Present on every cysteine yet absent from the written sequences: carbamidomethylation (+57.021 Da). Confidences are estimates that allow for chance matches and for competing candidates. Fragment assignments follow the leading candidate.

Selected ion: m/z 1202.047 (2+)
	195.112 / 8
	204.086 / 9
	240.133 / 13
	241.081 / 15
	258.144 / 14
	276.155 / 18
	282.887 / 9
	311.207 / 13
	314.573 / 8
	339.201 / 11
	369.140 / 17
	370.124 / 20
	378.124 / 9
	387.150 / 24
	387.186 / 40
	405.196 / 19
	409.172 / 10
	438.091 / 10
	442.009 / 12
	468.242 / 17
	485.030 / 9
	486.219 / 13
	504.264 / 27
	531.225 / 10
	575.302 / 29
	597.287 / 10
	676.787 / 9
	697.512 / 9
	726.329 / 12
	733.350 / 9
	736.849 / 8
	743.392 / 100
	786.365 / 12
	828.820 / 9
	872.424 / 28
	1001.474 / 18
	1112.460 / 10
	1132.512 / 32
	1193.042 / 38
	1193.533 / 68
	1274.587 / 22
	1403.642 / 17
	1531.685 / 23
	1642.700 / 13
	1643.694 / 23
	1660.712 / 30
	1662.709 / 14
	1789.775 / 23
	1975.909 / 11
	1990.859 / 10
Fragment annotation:
* 276.155 = y2
* 405.196 = y3
* 504.264 = y4
* 575.302 = y5
* 743.392 = y7
* 872.424 = y8
* 1001.474 = y9
* 1132.512 = y10
* 1274.587 = y12
* 1789.775 = y16
* 387.150 = b3
* 486.219 = b4
* 1660.712 = b14
* 258.144 = y2-18
* 387.186 = y3-18
* 241.081 = b2-17
* 369.140 = b3-18
* 370.124 = b3-17
* 597.287 = b5-17
* 726.329 = b6-17
* 1112.460 = b9-17
* 1642.700 = b14-18
* 1193.042 = precursor-18^2
* 1193.533 = precursor-17^2
* 240.133 = int. PAA
* 339.201 = int. PAAV
* 468.242 = int. PAAVE
* 1643.694 = b14-18 M+1
Potential peptides:
1. QEEVKEEEQAAMEEPAAVEEK | 99%
Intensity explained: 75% | Bonds covered: 12 of 20 | Neutral mass: 2402.079 Da

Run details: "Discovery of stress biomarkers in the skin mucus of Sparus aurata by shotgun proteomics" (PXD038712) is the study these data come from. The sample comes from Sparus aurata. Sample details: material: skin mucus; treatment: hypoxia. The sample was digested using trypsin. The spectra were recorded on Q Exactive.